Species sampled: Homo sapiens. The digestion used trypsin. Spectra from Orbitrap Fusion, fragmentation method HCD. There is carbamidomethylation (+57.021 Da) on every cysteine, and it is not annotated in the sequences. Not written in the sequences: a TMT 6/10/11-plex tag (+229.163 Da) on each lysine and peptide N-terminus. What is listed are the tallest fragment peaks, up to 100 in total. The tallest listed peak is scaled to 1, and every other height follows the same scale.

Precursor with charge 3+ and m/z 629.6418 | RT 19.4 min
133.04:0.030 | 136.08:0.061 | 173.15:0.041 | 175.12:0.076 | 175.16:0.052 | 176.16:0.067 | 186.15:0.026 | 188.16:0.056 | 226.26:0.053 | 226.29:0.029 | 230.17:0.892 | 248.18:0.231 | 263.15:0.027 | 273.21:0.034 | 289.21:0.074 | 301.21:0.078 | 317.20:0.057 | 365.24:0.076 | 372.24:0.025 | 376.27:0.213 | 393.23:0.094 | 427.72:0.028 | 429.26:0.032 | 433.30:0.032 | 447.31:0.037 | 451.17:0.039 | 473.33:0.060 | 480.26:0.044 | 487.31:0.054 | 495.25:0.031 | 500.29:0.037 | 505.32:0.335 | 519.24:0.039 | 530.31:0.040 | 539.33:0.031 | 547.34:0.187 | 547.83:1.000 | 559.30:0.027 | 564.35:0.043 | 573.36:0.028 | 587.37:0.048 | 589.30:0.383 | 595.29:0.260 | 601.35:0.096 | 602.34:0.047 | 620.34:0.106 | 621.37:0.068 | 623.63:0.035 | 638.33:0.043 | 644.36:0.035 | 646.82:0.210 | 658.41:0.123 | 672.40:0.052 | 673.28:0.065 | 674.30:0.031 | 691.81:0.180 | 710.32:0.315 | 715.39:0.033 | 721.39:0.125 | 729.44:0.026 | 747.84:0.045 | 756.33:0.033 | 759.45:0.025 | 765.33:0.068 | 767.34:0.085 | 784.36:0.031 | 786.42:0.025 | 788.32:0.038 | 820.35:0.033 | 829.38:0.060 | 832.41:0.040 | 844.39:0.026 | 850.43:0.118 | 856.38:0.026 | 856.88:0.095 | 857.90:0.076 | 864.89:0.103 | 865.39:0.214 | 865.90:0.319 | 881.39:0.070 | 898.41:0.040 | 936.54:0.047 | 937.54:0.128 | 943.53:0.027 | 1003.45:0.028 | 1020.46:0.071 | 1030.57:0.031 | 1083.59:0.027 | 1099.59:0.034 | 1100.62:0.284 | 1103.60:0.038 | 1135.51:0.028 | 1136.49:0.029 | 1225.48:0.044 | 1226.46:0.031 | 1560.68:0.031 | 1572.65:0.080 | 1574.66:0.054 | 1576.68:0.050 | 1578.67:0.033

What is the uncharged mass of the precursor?
1885.904 Da, calculated as (m/z − 1.00728) × 3.

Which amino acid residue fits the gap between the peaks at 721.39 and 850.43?
The observed gap, 129.04, agrees with the residue mass of glutamate (E), 129.04.

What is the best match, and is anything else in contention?
YSDDGNRETDEK (secure)

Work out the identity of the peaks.
230.17: cleaved tag, 589.30: y8++, 505.32: y2, 710.32: b4, 595.29: b3, 376.27: y1, 646.82: y9++, 691.81: b10++, 721.39: y4, 850.43: y5, 620.34: y3, 393.23: b1, 767.34: b5, 365.24: a1, 1020.46: b7-NH3, 881.39: b6, 136.08: immonium Y, 487.31: y2-H2O, 602.34: y3-H2O, 747.84: y11++, 480.26: b2, 832.41: y5-H2O, 519.24: b7++, 623.63: parent-H2O+++, 756.33: b11++, 495.25: y6-NH3++

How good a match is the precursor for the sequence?
Theoretical m/z = 629.6426, thus error = -1.3 ppm.